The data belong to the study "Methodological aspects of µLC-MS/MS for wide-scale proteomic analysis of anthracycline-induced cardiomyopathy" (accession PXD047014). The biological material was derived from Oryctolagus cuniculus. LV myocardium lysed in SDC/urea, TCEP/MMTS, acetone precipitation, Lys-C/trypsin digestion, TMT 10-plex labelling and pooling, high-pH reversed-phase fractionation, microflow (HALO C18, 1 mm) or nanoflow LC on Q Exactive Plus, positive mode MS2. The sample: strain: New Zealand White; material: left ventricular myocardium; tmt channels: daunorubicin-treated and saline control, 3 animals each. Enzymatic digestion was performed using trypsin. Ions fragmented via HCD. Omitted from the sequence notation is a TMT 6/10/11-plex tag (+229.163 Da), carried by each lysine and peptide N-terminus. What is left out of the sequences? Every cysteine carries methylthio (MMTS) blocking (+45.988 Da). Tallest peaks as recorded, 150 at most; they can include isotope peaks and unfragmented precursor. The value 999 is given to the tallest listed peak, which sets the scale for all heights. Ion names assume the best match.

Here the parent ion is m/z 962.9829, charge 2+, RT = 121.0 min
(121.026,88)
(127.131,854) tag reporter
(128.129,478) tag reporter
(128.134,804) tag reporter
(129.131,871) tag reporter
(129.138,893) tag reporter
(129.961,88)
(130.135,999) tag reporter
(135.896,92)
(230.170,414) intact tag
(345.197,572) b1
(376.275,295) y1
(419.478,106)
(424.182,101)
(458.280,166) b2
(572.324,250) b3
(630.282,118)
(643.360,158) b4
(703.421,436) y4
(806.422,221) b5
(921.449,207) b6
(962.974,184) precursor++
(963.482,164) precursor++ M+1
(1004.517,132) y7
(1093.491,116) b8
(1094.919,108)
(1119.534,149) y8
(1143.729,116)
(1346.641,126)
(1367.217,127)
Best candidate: DINAYN[Deamidated]GDEPTEK [99%]
Mods: deamidation on N6; Molecular formula: C77[13C]8H131N17[15N]2O31; Mass error: +2.3 ppm; Matched intensity: 89%; Bonds covered: 9 of 12; Organism: Oryctolagus cuniculus; Observed mass: 1923.951 Da